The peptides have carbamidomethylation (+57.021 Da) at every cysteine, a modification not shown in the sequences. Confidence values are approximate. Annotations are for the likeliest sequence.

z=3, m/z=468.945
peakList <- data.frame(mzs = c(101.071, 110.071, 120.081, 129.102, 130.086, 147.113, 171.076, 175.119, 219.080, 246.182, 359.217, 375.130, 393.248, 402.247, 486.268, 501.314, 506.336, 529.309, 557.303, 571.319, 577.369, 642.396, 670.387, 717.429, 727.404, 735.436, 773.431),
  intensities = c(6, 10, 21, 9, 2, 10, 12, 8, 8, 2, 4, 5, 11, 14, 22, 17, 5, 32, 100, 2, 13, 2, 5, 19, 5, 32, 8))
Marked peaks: y1 = 147.113, y2 = 246.182, y3 = 393.248, y4 = 506.336, y5 = 577.369, y7 = 735.436, b4 = 486.268, b5 = 557.303, b6 = 670.387, b7 = 727.404, y1-H2O = 129.102, y1-NH3 = 130.086, y7-H2O = 717.429, y7-H2O(2+) = 359.217, b11-H2O(2+) = 571.319, a5 = 529.309, a6 = 642.396, imm(F) = 120.081
Peptide: RLESALGTALFVK
Certainty: 99%
PTMs: none
Molecular formula: C64H109N17O18
Theoretical neutral mass: 1403.8136 Da
Share of listed intensity explained: 77%
Bond coverage: 9 of 12
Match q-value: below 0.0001
From protein: Transcriptional regulator, LysR family (PP_5300, Q88C83)
Protein's organism: Pseudomonas putida
Neutral mass: 1403.813 Da
Order not fixed by the main ion series: R1-S4

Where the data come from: Sample source (organism): Pseudomonas putida KT2440. Experimental condition: strain: PaW85 (KT2440 isogenic); material: whole cells; genotype: rluA deletion; medium: M9 glucose + casamino acids; time: mid-log phase. Proteins were proteolysed with trypsin. Which instrument? LTQ Orbitrap XL.